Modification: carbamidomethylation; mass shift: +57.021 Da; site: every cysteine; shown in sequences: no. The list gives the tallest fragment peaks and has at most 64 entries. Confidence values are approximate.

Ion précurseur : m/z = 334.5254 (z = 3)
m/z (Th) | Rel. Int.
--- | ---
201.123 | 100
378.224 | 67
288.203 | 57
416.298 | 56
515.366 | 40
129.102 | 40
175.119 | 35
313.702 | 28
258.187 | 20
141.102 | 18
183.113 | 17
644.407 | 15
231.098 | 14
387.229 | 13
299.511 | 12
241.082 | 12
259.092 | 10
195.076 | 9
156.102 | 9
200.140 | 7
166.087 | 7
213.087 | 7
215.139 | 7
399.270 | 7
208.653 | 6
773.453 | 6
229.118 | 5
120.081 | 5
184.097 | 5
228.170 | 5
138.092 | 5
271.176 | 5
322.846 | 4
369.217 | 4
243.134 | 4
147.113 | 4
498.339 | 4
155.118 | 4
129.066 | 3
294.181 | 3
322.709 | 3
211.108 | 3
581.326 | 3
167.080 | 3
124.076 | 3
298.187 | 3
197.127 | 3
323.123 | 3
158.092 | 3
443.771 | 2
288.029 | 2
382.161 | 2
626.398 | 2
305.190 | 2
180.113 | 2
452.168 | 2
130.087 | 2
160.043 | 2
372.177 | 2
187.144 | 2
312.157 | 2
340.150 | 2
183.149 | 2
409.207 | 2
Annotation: y1 at 175.119, y2 at 288.203, y3 at 416.298, y3^2 at 208.653, y5 at 644.407, y5^2 at 322.709, y6 at 773.453, y6^2 at 387.229, b2 at 229.118, y1-NH3 at 158.092, y2-NH3 at 271.176, y3-NH3 at 399.270, y3-NH3^2 at 200.140, y5-H2O at 626.398, y5-H2O^2 at 313.702, y6-H2O^2 at 378.224, b2-H2O at 211.108, b3-H2O at 340.150, a2 at 201.123
Plausible peptides:
1) EVEDLKLR [firm, 99%]
Calculated monoisotopic mass: 1000.5553 Da
Precursor mass error: -0.9 ppm
Intensity explained: 57%
Source protein: Tax1-binding protein 1 (TAX1BP1, Q86VP1)
Location: 434-441
Organism: Homo sapiens
Observed mass: 1000.554 Da
Residues the ladder does not order: E1-V2, D4-L5

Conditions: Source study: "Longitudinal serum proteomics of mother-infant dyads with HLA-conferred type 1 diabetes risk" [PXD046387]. The sample was obtained from Homo sapiens. Serum proteomes were profiled longitudinally in mother-infant dyads with HLA-conferred type 1 diabetes susceptibility, where infants were weaned to extensively hydrolyzed or regular infant formula. Maternal samples were taken in pregnancy, at delivery and postpartum, and infant samples from cord blood onward, to study feeding effects, dyad correlations and perinatal and age-related changes. Experimental condition: material: cord blood serum; clinical group: HLA-conferred type 1 diabetes risk; time: birth. Proteolysis: trypsin. Note that the data were acquired on Q Exactive HF with HCD fragmentation.